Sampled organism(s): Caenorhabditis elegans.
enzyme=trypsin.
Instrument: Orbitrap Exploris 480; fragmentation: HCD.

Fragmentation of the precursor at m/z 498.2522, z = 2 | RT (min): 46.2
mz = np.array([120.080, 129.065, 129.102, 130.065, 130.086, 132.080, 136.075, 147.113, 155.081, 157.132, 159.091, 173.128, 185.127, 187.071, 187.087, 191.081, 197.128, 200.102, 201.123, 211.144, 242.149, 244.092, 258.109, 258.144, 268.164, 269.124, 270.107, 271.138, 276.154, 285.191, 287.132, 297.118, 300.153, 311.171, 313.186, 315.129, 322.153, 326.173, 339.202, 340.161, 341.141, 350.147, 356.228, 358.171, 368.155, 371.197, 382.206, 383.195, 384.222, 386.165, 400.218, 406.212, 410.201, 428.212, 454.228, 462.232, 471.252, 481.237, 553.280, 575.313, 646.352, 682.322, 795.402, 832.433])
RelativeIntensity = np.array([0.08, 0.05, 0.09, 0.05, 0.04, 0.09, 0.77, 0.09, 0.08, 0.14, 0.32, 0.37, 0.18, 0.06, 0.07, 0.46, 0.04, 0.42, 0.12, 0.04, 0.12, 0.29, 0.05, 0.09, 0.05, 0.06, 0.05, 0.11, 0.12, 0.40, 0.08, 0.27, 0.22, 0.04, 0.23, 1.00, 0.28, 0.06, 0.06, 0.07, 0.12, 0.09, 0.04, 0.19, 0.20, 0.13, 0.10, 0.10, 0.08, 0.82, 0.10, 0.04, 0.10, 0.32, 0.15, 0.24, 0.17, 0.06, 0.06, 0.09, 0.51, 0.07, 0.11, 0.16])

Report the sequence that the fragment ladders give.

The precursor at m/z 498.2522 with charge 2+ has a neutral mass of 994.490 Da.

y ladder from the C-terminus, baseline water + proton = 19.018:
y1 147.113: +128.095 = K
y2 276.154: +129.041 = E
y3 462.232: +186.078 = W
y4 575.313: +113.081 = L/I
y5 646.352: +71.039 = A
y6 832.433: +186.081 = W
Delta mass, final y ion to intact peptide (MH+): 163.06 = Y

Answer: the peptide is YWAIWEK, with calculated mass 994.491 Da. Caveat: nothing in these steps tells L from I.

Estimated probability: 0.99
Annotated peaks: 129.102 = y1-H2O | 130.086 = y1-NH3 | 136.075 = immonium Y | 147.113 = y1 | 159.091 = immonium W | 258.144 = y2-H2O | 276.154 = y2 | 322.153 = a2 | 350.147 = b2 | 462.232 = y3 | 575.313 = y4 | 646.352 = y5 | 832.433 = y6